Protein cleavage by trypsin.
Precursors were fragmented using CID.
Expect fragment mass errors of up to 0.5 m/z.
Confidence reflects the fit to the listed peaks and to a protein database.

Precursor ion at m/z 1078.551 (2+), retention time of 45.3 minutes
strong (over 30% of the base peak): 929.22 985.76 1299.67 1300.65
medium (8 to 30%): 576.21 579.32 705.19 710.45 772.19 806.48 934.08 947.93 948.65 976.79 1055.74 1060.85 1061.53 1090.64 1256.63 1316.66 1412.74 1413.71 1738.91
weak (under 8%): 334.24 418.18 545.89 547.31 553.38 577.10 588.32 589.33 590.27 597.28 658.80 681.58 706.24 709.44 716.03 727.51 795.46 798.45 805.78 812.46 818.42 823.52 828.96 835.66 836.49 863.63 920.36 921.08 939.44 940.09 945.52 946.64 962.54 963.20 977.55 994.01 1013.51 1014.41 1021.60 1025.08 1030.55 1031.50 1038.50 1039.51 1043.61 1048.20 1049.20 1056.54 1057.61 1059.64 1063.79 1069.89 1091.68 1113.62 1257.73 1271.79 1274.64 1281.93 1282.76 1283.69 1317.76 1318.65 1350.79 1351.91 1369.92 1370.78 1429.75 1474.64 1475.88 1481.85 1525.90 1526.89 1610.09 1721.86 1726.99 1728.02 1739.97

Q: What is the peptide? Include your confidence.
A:
1) GIEISNLLPEQRMQERGW (0.99)

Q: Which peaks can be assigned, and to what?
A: y3+ 418.18; y4+ 547.31; b6-NH3+ 597.28; b7-H2O+ 709.44; b7-NH3+ 710.45; b7+ 727.51; y12++ 772.19; y6+ 806.48; a8+ 812.46; b8-NH3+ 823.52; y15++ 929.22; y7-NH3+ 945.52; y7-NH3+ M+1 946.64; b16++ 947.93; y7+ 962.54; b17++ 976.79; y8+ 1090.64; y8+ M+1 1091.68; y10-NH3+ 1299.67; y10-NH3+ M+1 1300.65; y10+ 1316.66; y10+ M+1 1317.76; b12+ 1350.79; b12+ M+1 1351.91; y11-NH3+ 1412.74; y11-NH3+ M+1 1413.71; y11+ 1429.75; b13+ 1481.85; y12-NH3+ 1525.90; y12-NH3+ M+1 1526.89; b14+ 1610.09; b15-NH3+ 1721.86; y14-NH3+ 1726.99; y14-NH3+ M+1 1728.02; b15+ 1738.91; b15+ M+1 1739.97

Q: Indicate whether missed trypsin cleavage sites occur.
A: 2 missed, following R12 and R16.

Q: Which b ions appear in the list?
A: b7, b12, b13, b14, b15, b16 and b17.